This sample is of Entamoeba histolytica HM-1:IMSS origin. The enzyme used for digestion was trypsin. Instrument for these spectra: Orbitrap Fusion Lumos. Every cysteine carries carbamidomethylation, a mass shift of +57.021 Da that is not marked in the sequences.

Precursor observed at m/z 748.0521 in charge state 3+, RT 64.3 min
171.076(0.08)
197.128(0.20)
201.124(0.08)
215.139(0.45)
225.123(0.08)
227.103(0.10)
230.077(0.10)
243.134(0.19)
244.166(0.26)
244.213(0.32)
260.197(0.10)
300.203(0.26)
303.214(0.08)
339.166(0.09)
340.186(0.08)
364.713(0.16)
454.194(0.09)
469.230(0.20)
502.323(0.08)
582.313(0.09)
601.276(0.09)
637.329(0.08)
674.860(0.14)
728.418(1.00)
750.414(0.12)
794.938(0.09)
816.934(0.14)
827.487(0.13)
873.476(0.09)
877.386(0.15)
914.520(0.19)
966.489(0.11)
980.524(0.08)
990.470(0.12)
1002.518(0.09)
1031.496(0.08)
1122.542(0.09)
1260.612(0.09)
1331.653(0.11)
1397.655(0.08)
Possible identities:
  LSEIHGITDSSSTSVPELELK: 90%
Modified residues: none; Formula: C96H160N24O37; Theoretical neutral mass: 2241.1376 Da; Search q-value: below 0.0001; Protein match: Serine-threonine-isoleucine rich protein (EHI_098510, C4LXD1); Measured neutral mass: 2241.134 Da
Fragment ions:
y6: 728.418
internal PELE: 469.230
y8: 914.520
y6^2: 364.713
y7: 827.487
b7: 750.414
b9: 966.489
y2: 260.197
internal PELEL: 582.313
b11-H2O: 1122.542
b6: 637.329
b2: 201.124
y4: 502.323
internal PEL: 340.186
b14-H2O: 1397.655